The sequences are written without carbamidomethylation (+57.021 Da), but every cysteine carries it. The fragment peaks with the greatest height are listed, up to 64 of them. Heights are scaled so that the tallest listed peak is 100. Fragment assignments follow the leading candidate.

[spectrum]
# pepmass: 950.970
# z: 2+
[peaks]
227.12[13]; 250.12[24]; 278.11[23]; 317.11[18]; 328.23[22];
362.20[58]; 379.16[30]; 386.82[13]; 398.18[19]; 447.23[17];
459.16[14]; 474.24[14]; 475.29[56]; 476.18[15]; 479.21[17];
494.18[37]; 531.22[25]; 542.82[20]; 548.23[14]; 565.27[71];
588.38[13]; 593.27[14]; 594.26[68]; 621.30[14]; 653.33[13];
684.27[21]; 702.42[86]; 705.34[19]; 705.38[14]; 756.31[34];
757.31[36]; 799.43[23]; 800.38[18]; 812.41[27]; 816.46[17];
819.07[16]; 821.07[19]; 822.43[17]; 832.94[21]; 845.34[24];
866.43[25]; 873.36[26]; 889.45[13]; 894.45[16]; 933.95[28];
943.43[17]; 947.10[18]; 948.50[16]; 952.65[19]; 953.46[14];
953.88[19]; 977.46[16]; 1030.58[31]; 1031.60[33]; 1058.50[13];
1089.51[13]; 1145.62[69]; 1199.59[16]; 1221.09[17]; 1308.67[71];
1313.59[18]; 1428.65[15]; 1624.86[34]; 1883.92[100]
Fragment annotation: [(362.20, "y3+"), (475.29, "y4+"), (588.38, "y5+"), (702.42, "y6+"), (816.46, "y7+"), (1030.58, "y8+"), (1145.62, "y9+"), (1308.67, "y10+"), (812.41, "y13++"), (278.11, "b2+"), (379.16, "b3+"), (494.18, "b4+"), (756.31, "b6+"), (1313.59, "b10+"), (799.43, "y7-NH3+"), (476.18, "b4-H2O+"), (250.12, "a2+"), (479.21, "YTDV internal")]
Possible identities: {"NYTDVYDK[hydroxyisobutyryl]NNLLTNK": "high"}
PTMs: hydroxyisobutyrylation on K8
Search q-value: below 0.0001
Precursor neutral mass: 1899.925 Da
Residues the ladder does not order: N1-Y2, T13-K15

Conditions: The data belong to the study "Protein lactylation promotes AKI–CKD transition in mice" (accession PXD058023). Taxon: Mus musculus. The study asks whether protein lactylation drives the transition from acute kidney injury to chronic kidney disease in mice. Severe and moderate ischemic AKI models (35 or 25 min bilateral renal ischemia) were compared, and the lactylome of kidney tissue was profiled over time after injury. Sample details: material: kidney. Digestion of the proteins employed trypsin. Source instrument: timsTOF Pro. Fragment peaks have been charge-reduced to 1+ wherever their charge could be determined.